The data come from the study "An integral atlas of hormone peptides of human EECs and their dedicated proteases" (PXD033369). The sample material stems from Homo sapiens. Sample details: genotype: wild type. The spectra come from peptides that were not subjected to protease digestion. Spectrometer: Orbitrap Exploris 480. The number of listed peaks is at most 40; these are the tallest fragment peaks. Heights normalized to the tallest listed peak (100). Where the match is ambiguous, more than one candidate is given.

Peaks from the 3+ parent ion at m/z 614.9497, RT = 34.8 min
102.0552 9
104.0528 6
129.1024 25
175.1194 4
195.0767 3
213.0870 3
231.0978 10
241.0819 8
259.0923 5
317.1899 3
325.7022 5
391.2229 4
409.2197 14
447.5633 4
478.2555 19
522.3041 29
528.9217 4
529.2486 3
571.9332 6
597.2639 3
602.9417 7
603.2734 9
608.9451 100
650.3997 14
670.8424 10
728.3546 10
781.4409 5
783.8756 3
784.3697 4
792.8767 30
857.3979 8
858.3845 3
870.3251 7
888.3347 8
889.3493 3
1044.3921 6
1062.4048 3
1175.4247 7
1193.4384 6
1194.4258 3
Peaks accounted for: 175.1194 = y1+ +R, 409.2197 = y3+ +SF, 522.3041 = y4+ +L, 650.3997 = y5+ +K, 325.7022 = y5++, 781.4409 = y6+ +M, 391.2229 = y6++, 478.2555 = y8++ +SS, 670.8424 = y11++ +NRD, 728.3546 = y12++ +D, 792.8767 = y13++ +E, 528.9217 = y13+++, 857.3979 = y14++ +E, 571.9332 = y14+++, 259.0923 = b2+ +EE, 888.3347 = b7+, 1062.4048 = b9+ +SS, 1193.4384 = b10+ +M, 317.1899 = y5-NH3++, 783.8756 = y13-H2O++, 784.3697 = y13-NH3++, 241.0819 = b2-H2O+, 870.3251 = b7-H2O+, 1044.3921 = b9-H2O+, 1175.4247 = b10-H2O+, 102.0552 = a1+, 231.0978 = a2+, 608.9451 = precursor-H2O+++, 104.0528 = immonium M
Matches:
* EEEDNRDSSMKLSFR 0.99
PTMs: none
Molecular formula: C74H119N23O30S
Precursor error: +3.2 ppm
Intensity explained: 84%
Bond coverage: 10 of 14
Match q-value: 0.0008
Source protein: Chromogranin-A (CHGA, P10645)
Position in protein: 363-377
Residues the ladder does not order: N5-D7, S13-F14